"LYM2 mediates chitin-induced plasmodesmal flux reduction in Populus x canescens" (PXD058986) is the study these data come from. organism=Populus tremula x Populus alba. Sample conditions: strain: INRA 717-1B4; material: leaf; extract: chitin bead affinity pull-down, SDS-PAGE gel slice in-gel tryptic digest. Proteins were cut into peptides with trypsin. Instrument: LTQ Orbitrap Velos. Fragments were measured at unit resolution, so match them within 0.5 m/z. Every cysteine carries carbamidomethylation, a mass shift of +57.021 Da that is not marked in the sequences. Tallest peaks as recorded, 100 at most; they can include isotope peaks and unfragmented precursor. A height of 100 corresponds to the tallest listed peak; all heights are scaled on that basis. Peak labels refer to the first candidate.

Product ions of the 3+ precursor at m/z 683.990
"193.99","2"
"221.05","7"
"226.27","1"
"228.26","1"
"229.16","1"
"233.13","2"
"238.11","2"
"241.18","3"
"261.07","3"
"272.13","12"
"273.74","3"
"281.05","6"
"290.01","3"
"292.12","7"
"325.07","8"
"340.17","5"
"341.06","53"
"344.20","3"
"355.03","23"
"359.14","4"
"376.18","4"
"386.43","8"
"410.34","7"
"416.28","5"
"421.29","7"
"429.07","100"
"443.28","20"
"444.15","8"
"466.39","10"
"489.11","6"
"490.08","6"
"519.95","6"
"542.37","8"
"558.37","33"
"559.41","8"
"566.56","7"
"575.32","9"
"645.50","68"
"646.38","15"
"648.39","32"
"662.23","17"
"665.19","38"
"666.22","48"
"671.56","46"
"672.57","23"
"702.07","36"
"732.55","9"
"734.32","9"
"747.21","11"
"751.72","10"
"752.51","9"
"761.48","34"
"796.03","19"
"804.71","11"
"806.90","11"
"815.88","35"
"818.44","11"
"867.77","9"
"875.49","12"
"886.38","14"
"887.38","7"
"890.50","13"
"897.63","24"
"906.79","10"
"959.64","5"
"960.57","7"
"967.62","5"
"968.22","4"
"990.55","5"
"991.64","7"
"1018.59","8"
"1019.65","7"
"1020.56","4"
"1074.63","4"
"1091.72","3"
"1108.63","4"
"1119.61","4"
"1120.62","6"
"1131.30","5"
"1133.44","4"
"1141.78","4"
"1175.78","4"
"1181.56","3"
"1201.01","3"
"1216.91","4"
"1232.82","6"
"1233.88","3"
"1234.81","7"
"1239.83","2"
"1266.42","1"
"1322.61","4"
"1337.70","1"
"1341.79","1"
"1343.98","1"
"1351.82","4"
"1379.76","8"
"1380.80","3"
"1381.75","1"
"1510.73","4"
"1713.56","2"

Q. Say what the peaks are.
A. y2 +PR = 272.13; y3 +N = 386.43; y4 +G = 443.28; y5 +D = 558.37; y6 +L = 671.56; y7 +M[+15.9949] = 818.44; y8^2 +L = 466.39; y11^2 +NDE = 645.50; y12^2 +I = 702.07; y13^2 +V = 751.72; y14^2 +Q = 815.88; y17^2 +AAY = 968.22; b4 = 421.29; b6 +QV = 648.39; b7 +I = 761.48; b8 +N = 875.49; b9 +D = 990.55; b10 +E = 1119.61; b12 +LM[+15.9949] = 1379.76; b13^2 +L = 747.21; b14^2 +D = 804.71; y4 13C = 444.15; y5 13C = 559.41; y6 13C = 672.57; b12 13C = 1380.80

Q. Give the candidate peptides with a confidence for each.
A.
  DAAYQVINDELM[+15.9949]LDGNPR (very high)